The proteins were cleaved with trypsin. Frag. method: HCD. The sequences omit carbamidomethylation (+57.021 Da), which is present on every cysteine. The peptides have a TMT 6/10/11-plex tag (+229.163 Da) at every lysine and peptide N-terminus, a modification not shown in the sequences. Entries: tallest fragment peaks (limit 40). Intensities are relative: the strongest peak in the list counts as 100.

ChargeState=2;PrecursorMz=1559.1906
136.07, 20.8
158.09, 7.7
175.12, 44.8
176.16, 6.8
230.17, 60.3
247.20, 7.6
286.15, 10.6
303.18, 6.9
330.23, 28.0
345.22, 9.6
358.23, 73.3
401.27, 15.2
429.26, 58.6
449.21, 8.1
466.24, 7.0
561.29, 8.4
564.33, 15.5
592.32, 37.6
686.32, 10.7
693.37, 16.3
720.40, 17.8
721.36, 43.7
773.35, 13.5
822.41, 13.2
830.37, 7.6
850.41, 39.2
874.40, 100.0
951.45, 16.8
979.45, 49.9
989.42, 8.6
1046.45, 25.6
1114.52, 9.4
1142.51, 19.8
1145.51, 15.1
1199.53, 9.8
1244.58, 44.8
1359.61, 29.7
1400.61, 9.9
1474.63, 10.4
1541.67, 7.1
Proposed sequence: QAYEEEYGSNLEDDVVGDTSGYYQR via the M+1 peak, fairly confident
Mods: only the fixed ones; Molecular formula: C131[13C]4H195N32[15N]O52; Matched intensity: 93%; Bonds covered: 21 of 24; Order taken from the database: S9-N10, L11-E12, G21-Y22
Labelled peaks: {"175.12": "y1", "303.18": "y2", "466.24": "y3", "686.32": "y5", "773.35": "y6", "874.40": "y7", "989.42": "y8", "1046.45": "y9", "1145.51": "y10", "1244.58": "y11", "1359.61": "y12", "1474.63": "y13", "358.23": "b1", "429.26": "b2", "592.32": "b3", "721.36": "b4", "850.41": "b5", "979.45": "b6", "1142.51": "b7", "1199.53": "b8", "1400.61": "b10", "158.09": "y1-NH3", "286.15": "y2-NH3", "449.21": "y3-NH3", "330.23": "a1", "401.27": "a2", "564.33": "a3", "693.37": "a4", "822.41": "a5", "951.45": "a6", "1114.52": "a7", "136.07": "imm. Y", "230.17": "cleaved tag"}